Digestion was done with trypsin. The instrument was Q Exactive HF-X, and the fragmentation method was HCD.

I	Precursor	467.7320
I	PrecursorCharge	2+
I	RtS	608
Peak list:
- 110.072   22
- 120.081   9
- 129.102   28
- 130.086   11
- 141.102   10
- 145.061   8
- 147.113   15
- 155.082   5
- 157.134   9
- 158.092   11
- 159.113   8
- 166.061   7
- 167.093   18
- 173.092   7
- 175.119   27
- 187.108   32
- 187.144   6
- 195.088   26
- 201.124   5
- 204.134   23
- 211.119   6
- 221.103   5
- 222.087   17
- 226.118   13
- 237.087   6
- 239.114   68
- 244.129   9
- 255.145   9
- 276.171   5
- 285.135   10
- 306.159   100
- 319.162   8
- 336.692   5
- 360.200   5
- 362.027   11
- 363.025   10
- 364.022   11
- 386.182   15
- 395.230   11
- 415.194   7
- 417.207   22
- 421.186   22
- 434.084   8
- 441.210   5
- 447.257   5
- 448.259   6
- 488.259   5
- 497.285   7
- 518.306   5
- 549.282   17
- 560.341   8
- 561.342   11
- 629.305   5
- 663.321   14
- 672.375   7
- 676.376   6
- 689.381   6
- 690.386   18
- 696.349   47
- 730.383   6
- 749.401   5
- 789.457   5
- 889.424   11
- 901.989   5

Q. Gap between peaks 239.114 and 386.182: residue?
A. A gap of 147.068 fits phenylalanine (F), residue mass 147.068.

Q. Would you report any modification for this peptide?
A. Yes; deamidation on N5.

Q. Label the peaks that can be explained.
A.
175.12 y1
306.16 y2
421.19 y3
549.28 y4
696.35 y5
417.21 y6++
239.11 b2
386.18 b3
629.31 b5
158.09 y1-NH3
221.10 b2-H2O
211.12 a2
244.13 KN(deam) internal
276.17 FK internal
285.14 HF internal
110.07 imm(H)
120.08 imm(F)

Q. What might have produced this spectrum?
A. THFKN(deam)MR
Probability: 99%

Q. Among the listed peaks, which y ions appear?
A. y1, y2, y3, y4, y5 and y6.

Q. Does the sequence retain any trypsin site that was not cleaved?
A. 1, after K4.